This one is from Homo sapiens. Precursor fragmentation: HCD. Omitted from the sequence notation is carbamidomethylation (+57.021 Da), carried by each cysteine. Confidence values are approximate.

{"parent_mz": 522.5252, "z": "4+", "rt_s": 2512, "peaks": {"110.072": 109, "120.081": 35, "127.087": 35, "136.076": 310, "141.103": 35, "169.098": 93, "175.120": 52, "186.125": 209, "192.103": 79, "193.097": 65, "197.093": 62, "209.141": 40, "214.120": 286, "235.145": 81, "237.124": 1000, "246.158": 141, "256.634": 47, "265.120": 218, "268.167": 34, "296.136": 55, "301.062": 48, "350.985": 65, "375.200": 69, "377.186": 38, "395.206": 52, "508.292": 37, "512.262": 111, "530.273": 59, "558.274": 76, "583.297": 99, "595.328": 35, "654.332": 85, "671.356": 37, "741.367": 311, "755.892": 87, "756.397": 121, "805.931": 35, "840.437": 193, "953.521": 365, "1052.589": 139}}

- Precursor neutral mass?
  2086.072 Da. Working: subtract the proton mass 1.00728 from the m/z, then multiply by 4.

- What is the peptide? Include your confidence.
  TYVNVYGTHVLVSAAHEAR
P(correct): 99%

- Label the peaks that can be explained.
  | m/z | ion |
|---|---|
| 175.12 | y1 |
| 246.16 | y2 |
| 375.20 | y3 |
| 512.26 | y4 |
| 256.63 | y4²⁺ |
| 583.30 | y5 |
| 654.33 | y6 |
| 741.37 | y7 |
| 840.44 | y8 |
| 953.52 | y9 |
| 1052.59 | y10 |
| 595.33 | y11²⁺ |
| 755.89 | y14²⁺ |
| 265.12 | b2 |
| 237.12 | a2 |
| 186.13 | internal VN-CO |
| 214.12 | internal VN |
| 296.14 | internal GTH |
| 377.19 | internal YVN |
| 395.21 | internal GTHV |
| 110.07 | Imm-H |
| 136.08 | Imm-Y |
| 756.40 | y14²⁺+i |